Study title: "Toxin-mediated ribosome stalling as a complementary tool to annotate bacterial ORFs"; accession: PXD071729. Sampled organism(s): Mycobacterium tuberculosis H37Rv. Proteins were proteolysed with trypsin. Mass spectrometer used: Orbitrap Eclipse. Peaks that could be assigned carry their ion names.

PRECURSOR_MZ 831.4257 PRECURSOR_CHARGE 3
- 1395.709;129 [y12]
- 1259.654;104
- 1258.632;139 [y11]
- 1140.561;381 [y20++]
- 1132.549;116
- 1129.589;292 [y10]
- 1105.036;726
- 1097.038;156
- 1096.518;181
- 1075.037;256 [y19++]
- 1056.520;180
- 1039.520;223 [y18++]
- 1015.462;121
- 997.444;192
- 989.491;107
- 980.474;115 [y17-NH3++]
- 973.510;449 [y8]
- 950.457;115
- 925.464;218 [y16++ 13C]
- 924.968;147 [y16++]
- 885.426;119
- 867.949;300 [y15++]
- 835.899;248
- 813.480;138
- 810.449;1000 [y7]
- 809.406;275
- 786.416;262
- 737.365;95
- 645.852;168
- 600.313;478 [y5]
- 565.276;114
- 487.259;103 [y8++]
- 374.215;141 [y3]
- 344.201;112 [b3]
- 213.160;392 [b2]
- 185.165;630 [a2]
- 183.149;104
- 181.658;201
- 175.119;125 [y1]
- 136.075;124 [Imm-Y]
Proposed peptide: LVMATQNPIEHEGVYPLPEAQR (near certain)
PTMs: none | Precursor mass error: +0.9 ppm | Share of listed intensity explained: 61% | Protein match: Chaperone MoxR1 (moxR1, Q79FN7) | Taxon: Mycobacterium tuberculosis | Neutral mass: 2491.255 Da | Termini: one end was not made by the enzyme